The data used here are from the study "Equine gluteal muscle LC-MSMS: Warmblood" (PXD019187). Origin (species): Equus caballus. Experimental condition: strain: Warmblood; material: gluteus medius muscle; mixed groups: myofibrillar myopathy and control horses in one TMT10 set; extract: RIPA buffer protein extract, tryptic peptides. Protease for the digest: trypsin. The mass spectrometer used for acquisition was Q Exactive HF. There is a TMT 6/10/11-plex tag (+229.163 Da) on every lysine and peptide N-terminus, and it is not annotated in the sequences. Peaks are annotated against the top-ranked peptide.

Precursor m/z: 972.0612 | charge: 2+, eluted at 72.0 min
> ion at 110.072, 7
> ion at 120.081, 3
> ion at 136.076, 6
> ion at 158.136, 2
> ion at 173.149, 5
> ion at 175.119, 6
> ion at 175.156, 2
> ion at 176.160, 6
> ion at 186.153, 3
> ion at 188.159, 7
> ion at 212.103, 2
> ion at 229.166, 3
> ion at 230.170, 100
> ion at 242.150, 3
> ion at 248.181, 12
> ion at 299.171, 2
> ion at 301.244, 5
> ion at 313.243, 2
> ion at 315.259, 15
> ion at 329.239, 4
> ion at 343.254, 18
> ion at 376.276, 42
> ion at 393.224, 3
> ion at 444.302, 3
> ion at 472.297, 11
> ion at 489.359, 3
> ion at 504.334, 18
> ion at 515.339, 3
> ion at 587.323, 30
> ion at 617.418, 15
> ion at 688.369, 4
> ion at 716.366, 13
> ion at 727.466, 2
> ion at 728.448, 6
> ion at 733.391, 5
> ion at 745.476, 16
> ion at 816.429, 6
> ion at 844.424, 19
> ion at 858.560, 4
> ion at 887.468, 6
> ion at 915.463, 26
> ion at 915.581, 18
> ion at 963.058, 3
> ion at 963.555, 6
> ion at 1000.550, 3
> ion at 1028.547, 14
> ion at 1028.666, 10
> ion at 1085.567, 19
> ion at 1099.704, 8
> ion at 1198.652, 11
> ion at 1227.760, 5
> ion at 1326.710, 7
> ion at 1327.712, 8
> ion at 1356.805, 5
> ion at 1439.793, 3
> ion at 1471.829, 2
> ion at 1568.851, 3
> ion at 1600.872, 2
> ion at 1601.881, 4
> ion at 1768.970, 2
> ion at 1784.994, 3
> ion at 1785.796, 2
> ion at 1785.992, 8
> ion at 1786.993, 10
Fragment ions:
ion	m/z
y1	376.276
y2	504.334
y3	617.418
y4	745.476
y5	858.560
y6	915.581
y7	1028.666
y8	1099.704
y9	1227.760
y10	1356.805
y11	1471.829
y12	1600.872
b1	343.254
b2	472.297
b3	587.323
b4	716.366
b5	844.424
b6	915.463
b7	1028.547
b8	1085.567
b9	1198.652
b10	1326.710
b11	1439.793
y4-H2O	727.466
y4-NH3	728.448
a1	315.259
a2	444.302
a4	688.369
a5	816.429
a6	887.468
a7	1000.550
p-H2O(2+)	963.058
p-NH3(2+)	963.555
internal IQ	242.150
internal GIQ	299.171
tag ion	230.170
b10+i	1327.712
y12+i	1601.881
Call: IEDEQALGIQLQK
Probability: 0.99
Modifications: only the fixed ones | Elemental formula: C80[13C]8H149N19[15N]2O27 | Monoisotopic mass: 1942.1141 Da | Mass error: -3.2 ppm | Measured neutral mass: 1942.108 Da | Residues whose order the peaks leave open: none